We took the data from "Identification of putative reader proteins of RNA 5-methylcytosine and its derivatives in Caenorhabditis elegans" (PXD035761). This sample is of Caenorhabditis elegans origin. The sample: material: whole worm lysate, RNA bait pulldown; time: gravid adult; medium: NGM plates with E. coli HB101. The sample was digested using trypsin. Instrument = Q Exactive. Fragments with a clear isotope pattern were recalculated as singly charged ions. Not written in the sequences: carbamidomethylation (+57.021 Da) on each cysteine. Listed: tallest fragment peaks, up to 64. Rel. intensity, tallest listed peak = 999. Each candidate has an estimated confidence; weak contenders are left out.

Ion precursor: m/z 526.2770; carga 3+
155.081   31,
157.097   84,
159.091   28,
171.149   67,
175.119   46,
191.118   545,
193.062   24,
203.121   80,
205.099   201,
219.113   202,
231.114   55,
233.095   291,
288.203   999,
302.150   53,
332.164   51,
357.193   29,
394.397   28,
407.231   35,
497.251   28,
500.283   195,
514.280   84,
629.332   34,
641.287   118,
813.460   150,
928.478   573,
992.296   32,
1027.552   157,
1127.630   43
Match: AFTMVVN[+0.9840]GQKPDIR [near certain, 99%]
Modifications: deamidation on N7
Elemental formula: C69H113N19O21S
Precursor mass error: +0.8 ppm
Explained intensity: 88%
Bond coverage: 8 of 13
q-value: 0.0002
From protein: Acetyl-CoA carboxylase (pod-2, H2L0M0)
Neutral mass: 1575.809 Da
Peak labels: 175.119: y1 | 288.203: y2 | 500.283: y4 | 813.460: y7 | 407.231: y7(2+) | 928.478: y8 | 1027.552: y9 | 514.280: y9(2+) | 629.332: y11(2+) | 219.113: b2 | 302.150: b3-H2O | 191.118: a2 | 203.121: int. MV-CO | 205.099: int. TM-CO | 231.114: int. MV | 233.095: int. TM | 332.164: int. TMV